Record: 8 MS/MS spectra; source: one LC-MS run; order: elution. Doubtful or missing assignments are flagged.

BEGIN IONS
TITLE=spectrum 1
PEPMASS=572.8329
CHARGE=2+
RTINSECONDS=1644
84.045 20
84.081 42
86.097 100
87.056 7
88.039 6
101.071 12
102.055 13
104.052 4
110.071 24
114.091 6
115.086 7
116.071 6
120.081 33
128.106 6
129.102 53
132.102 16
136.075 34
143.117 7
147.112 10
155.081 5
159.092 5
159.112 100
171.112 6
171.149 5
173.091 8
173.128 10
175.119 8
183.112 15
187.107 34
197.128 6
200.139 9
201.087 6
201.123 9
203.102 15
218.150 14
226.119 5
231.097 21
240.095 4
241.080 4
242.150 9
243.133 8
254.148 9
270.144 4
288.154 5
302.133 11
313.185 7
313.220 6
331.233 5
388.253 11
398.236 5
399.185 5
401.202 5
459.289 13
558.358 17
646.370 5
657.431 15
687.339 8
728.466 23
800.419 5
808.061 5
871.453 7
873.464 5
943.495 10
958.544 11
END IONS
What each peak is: y1+ +K (147.112), y2+ +A (218.150), y3+ +I (331.233), y4+ +G (388.253), y5+ +A (459.289), y6+ +V (558.358), y7+ +V (657.431), y8+ +A (728.466), y10+ +TE (958.544), b2+ +SV (187.107), b3+ +T (288.154), y1-H2O+ (129.102), y2-H2O+ (200.139), y2-NH3+ (201.123), y3-H2O+ (313.220), b3-H2O+ (270.144), b4-H2O+ (399.185), a2+ (159.112), int. AV-CO (143.117), int. AV (171.112), int. EA-CO (173.091), int. EA (201.087), int. TE-CO (203.102), int. TE (231.097), int. AGI (242.150), int. TEA (302.133), int. AGIA (313.185), int. VTEA (401.202), immonium E-H2O (84.045), immonium K-NH3 (84.081), immonium L/I (86.097), immonium E (102.055)
Hits:
  SVTEAVVAGIAK | high
Elemental formula: C50H89N13O17; Precursor mass error: +1.1 ppm; Cleavages seen: 10 of 11; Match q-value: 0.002

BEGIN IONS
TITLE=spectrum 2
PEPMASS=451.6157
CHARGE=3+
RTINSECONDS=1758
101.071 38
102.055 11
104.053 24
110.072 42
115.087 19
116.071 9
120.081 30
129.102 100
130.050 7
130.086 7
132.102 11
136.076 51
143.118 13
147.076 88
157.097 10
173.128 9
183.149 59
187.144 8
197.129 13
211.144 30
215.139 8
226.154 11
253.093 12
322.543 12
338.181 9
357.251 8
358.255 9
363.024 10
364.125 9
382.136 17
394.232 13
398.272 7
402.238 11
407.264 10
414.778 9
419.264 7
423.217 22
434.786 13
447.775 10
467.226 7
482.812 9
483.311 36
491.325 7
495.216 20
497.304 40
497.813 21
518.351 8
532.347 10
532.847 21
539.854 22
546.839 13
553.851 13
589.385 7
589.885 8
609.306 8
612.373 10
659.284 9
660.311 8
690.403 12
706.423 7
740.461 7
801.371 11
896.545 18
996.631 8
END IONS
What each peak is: none
Hits: none found

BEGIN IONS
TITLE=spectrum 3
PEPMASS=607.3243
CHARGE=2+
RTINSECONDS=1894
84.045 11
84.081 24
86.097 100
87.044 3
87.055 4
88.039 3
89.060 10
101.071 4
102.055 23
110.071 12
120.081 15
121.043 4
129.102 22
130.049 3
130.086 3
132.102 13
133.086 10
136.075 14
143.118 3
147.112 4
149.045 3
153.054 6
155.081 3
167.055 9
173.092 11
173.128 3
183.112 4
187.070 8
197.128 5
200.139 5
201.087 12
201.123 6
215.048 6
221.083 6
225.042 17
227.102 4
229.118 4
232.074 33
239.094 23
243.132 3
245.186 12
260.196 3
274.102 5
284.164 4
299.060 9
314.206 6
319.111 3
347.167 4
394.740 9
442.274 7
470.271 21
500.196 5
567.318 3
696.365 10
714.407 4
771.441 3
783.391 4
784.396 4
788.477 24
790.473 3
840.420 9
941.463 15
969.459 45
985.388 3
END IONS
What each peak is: y1+ +L (132.102), y2+ +L (245.186), b4+ (470.271), b5+ +P (567.318), b5++ (284.164), b6+ +E (696.365), b7+ +S (783.391), b8+ +G (840.420), b9+ +E (969.459), a4+ (442.274), a9+ (941.463), int. ESG (274.102), int. PESGE (500.196), immonium E-H2O (84.045), immonium L/I (86.097), immonium E (102.055)
Hits:
  REALPESGELL | high
Elemental formula: C52H88N14O19; Precursor mass error: -0.8 ppm; Cleavages seen: 7 of 10; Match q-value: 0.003

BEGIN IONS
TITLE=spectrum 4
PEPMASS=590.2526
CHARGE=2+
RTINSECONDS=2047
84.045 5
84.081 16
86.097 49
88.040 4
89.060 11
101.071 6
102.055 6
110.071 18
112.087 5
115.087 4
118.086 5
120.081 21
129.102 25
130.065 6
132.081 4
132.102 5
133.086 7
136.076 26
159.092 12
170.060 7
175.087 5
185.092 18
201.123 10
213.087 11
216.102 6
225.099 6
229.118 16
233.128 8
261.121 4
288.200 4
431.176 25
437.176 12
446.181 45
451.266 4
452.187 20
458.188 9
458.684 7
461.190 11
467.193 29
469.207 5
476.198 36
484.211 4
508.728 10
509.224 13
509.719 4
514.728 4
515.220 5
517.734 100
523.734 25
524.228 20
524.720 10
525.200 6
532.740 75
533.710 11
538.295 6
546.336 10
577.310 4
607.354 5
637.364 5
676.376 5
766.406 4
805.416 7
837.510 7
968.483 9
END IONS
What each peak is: none
Hits: no reliable match

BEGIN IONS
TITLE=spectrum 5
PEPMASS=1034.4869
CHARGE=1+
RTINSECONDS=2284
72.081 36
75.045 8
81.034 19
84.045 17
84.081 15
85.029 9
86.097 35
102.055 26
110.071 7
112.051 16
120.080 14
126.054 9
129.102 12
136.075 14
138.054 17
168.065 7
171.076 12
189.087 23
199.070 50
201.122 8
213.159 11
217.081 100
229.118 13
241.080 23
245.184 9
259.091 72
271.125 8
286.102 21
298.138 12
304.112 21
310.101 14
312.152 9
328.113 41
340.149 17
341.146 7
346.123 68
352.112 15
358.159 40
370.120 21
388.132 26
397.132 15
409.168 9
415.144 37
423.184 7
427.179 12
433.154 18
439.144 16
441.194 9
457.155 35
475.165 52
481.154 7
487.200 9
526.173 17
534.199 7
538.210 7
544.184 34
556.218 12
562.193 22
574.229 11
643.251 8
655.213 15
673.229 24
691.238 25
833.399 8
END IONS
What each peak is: y2+ +LL (245.184), b2+ +SE (217.081), b3+ +S (304.112), b4+ +E (433.154), b5+ +E (562.193), b6+ +E (691.238), b4-H2O+ (415.144), b5-H2O+ (544.184), b6-H2O+ (673.229), a2+ (189.087), a5+ (534.199), int. ESE-H2O (328.113), int. EEV-H2O (340.149), int. ESE (346.123), int. EEV (358.159), int. EEE-H2O (370.120), int. EEE (388.132), int. ESEE (475.165), int. EEEV (487.200), immonium V (72.081), immonium E-H2O (84.045), immonium L/I (86.097), immonium E (102.055)
Hits:
  SESEEEVLL | fairly high
Elemental formula: C43H71N9O20; Precursor mass error: -1.8 ppm; Cleavages seen: 6 of 8; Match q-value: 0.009

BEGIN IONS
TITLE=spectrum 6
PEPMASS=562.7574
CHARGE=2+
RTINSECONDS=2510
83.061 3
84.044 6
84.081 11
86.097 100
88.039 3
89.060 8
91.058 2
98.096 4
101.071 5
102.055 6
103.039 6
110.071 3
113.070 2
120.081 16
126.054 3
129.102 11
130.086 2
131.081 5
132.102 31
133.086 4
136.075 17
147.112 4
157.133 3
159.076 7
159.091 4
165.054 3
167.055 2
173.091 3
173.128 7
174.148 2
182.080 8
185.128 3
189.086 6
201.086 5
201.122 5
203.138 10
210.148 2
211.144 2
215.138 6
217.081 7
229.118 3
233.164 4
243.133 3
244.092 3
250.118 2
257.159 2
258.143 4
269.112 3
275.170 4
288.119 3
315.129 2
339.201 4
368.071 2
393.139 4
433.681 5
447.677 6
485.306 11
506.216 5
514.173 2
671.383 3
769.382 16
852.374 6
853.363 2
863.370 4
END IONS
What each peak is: y1+ +L (132.102), y2+ +A (203.138), b2+ +SE (217.081), b3+ +A (288.119), y2-H2O+ (185.128), b5-NH3+ (514.173), a2+ (189.086), int. AEN (315.129), int. NYD (393.139), immonium E-H2O (84.044), immonium L/I (86.097), immonium D (88.039), immonium E (102.055), immonium Y (136.075)
Hits:
  SEAENYDLAL | fairly high
Elemental formula: C48H73N11O20; Precursor mass error: -2.7 ppm; Cleavages seen: 4 of 9; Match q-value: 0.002

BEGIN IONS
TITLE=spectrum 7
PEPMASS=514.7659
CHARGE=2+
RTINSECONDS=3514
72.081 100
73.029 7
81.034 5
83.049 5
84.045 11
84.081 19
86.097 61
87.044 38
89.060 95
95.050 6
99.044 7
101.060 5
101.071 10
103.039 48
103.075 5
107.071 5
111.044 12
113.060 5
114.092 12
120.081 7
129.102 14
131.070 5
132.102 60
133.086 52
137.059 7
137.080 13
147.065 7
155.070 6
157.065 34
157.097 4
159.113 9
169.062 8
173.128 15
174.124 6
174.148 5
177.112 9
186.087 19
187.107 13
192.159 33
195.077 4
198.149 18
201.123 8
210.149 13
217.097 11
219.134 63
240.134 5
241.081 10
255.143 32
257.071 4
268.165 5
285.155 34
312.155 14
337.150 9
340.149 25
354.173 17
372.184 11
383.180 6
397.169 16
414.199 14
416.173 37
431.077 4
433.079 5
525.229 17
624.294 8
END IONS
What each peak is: y1+ +L (132.102), y2+ +S (219.134), b2+ +[-17.0265]-QE (241.081), b3+ +V (340.149), b4+ +G (397.169), b5+ +Q (525.229), b6+ +V (624.294), y1-H2O+ (114.092), y2-H2O+ (201.123), a1+ (84.045), a3+ (312.155), int. VGQ (285.155), int. GQVS (372.184), int. EVGQ (414.199), immonium V (72.081), immonium L/I (86.097), immonium Q (101.071)
Hits:
  [-17.0265]-QEVGQVSVSL | high
Elemental formula: C44H73N11O17; Precursor mass error: -1.3 ppm; Cleavages seen: 7 of 9; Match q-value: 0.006

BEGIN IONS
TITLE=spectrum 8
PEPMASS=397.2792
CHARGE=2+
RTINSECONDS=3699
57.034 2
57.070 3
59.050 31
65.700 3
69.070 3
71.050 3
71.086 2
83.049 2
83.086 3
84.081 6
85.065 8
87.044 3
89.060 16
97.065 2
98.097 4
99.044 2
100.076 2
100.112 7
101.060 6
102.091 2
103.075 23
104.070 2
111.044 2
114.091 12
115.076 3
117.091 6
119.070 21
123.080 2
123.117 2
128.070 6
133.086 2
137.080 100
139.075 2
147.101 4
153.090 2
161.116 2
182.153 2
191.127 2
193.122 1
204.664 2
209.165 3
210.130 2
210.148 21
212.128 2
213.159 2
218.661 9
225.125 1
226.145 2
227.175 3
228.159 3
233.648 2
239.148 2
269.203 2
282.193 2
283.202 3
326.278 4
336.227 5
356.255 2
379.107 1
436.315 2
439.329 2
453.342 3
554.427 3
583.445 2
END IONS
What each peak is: none
Hits: unassigned

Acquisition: Species: Homo sapiens. Conditions of this sample: material: kidney tumour tissue; clinical group: renal cell carcinoma; extract: HLA class I immunopeptides (W6/32 immunoprecipitation); fraction: 3. The samples were not digested with a protease. Tandem mass spectra were obtained on Q Exactive HF.